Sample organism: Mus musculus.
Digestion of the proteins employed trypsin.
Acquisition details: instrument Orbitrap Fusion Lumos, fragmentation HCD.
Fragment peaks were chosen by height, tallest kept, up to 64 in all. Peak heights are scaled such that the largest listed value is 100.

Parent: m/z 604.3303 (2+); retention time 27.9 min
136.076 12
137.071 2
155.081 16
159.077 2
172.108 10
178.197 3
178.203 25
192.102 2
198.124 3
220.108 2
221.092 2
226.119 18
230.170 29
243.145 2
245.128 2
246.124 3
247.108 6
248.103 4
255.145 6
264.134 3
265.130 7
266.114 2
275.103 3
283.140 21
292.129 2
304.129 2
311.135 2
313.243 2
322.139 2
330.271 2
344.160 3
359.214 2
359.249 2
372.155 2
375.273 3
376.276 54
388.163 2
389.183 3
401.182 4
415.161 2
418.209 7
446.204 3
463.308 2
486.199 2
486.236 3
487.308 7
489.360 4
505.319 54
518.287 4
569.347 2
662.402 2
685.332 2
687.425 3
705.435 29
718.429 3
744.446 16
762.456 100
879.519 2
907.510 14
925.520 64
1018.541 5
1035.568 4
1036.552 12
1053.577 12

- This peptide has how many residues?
  Length: 9 residues.

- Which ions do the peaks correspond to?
  376.276 -> y1 +K[+229.1629], 505.319 -> y2 +E, 705.435 -> y4 +TV, 762.456 -> y5 +G, 925.520 -> y6 +Y, 1053.577 -> y7 +Q, 155.081 -> b2 +GP, 283.140 -> b3 +Q, 446.204 -> b4 +Y, 359.249 -> y1-NH3, 487.308 -> y2-H2O, 687.425 -> y4-H2O, 744.446 -> y5-H2O, 907.510 -> y6-H2O, 1035.568 -> y7-H2O, 1036.552 -> y7-NH3, 518.287 -> y7-H2O++, 137.071 -> b2-H2O, 265.130 -> b3-H2O, 266.114 -> b3-NH3, 486.199 -> b5-NH3, 685.332 -> b7-H2O, 255.145 -> a3, 418.209 -> a4, 159.077 -> internal GT, 198.124 -> internal PQ-CO, 221.092 -> internal YG, 226.119 -> internal PQ, 264.134 -> internal QY-CO, 292.129 -> internal QY, 304.129 -> internal YGT-H2O, 322.139 -> internal YGT, 389.183 -> internal PQY, 136.076 -> Imm-Y, 230.170 -> tag ion

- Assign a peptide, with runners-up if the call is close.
  * GPQYGTVEK[+229.1629] [99%]